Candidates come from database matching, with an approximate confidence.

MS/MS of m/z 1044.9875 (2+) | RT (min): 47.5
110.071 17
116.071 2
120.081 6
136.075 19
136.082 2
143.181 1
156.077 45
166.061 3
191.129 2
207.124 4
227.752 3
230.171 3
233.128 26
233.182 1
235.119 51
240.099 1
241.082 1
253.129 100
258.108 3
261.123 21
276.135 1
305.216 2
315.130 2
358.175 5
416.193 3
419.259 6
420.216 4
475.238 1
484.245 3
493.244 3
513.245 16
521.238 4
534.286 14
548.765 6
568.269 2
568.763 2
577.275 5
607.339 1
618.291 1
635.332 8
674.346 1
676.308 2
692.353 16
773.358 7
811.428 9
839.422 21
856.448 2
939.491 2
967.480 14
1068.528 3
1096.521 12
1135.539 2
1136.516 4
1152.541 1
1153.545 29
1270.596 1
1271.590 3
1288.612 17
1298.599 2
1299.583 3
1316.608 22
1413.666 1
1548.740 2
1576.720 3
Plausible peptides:
* (+304.21)-NDTGFQEGYPYPYPH: 0.99
Calculated mass: 2087.9550 Da; Precursor error: +2.6 ppm; Bond coverage: 14 of 14; Organism: Homo sapiens; Precursor neutral mass: 2087.960 Da; Residues the ladder does not order: none
Peak annotations:
  110.071 H immonium
  120.081 F immonium
  136.075 Y immonium
  156.077 y1
  233.128 YP-CO internal
  235.119 y2-H2O
  240.099 QE-H2O internal
  253.129 y2
  258.108 QE internal
  261.123 YP internal
  276.135 FQ internal
  305.216 whole tag
  315.130 QEG internal
  358.175 PYP internal
  416.193 y3
  419.259 b1
  513.245 y4
  521.238 YPYP internal
  534.286 b2
  607.339 a3
  618.291 PYPYP internal
  635.332 b3
  674.346 b4-H2O
  676.308 y5
  692.353 b4
  773.358 y6
  811.428 a5
  839.422 b5
  939.491 a6
  967.480 b6
  1068.528 a7
  1096.521 b7
  1135.539 b8-H2O
  1136.516 b8-NH3
  1153.545 b8
  1288.612 a9
  1298.599 b9-H2O
  1299.583 b9-NH3
  1316.608 b9
  1413.666 b10
  1576.720 b11

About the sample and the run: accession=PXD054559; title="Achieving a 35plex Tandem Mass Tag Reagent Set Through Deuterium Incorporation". Taxonomy: Homo sapiens. The sample: material: cells. Protease: trypsin. MS2 fragmentation method: HCD.